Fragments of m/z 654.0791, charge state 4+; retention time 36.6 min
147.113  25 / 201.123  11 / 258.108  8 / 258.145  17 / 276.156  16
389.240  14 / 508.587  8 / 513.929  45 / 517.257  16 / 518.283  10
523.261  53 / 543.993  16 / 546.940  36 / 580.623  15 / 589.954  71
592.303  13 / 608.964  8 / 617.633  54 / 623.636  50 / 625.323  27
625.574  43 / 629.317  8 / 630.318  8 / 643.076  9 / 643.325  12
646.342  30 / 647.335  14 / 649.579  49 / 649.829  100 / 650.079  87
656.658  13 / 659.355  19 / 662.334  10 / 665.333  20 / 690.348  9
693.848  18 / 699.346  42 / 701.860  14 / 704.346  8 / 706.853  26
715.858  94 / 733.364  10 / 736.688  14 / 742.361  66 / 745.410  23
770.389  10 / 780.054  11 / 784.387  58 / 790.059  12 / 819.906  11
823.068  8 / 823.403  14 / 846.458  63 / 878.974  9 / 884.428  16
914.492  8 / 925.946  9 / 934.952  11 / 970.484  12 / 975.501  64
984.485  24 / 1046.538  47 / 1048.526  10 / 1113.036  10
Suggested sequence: DLERSMRELQATHAETVQELEK
Match probability: 0.99
PTMs: none
Chemical formula: C108H181N33O40S
Calculated mass: 2612.2864 Da
Bond coverage: 12 of 21
Measured neutral mass: 2612.287 Da
Annotated peaks: 147.11 = y1 | 276.16 = y2 | 389.24 = y3 | 518.28 = y4 | 646.34 = y5 | 745.41 = y6 | 846.46 = y7 | 975.50 = y8 | 1046.54 = y9 | 592.30 = y10^2 | 625.32 = y21^4 | 665.33 = b11^2 | 715.86 = b12^2 | 784.39 = b13^2 | 523.26 = b13^3 | 819.91 = b14^2 | 546.94 = b14^3 | 884.43 = b15^2 | 589.95 = b15^3 | 934.95 = b16^2 | 623.64 = b16^3 | 984.49 = b17^2 | 656.66 = b17^3 | 699.35 = b18^3 | 1113.04 = b19^2 | 780.05 = b20^3 | 823.07 = b21^3 | 258.15 = y2-H2O | 629.32 = y5-NH3 | 733.36 = y13-H2O^2 | 706.85 = b12-H2O^2 | 925.95 = b16-H2O^2 | 201.12 = a2 | 649.58 = parent-H2O^4 | 649.83 = parent-NH3^4 | 258.11 = internal QE | 625.57 = y21^4+i | 650.08 = parent-NH3^4+i | 823.40 = b21^3+i

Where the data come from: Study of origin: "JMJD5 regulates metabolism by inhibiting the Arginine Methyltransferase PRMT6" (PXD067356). Species listed for the study: Homo sapiens and Mus musculus. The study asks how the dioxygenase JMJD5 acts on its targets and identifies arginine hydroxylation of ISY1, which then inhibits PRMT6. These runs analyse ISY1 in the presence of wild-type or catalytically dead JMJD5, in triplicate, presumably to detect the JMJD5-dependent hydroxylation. The sample: genotype: JMJD5 catalytically dead mutant. Digest: trypsin. Mass spectrometer: Orbitrap Fusion Lumos. Fragmentation method: HCD.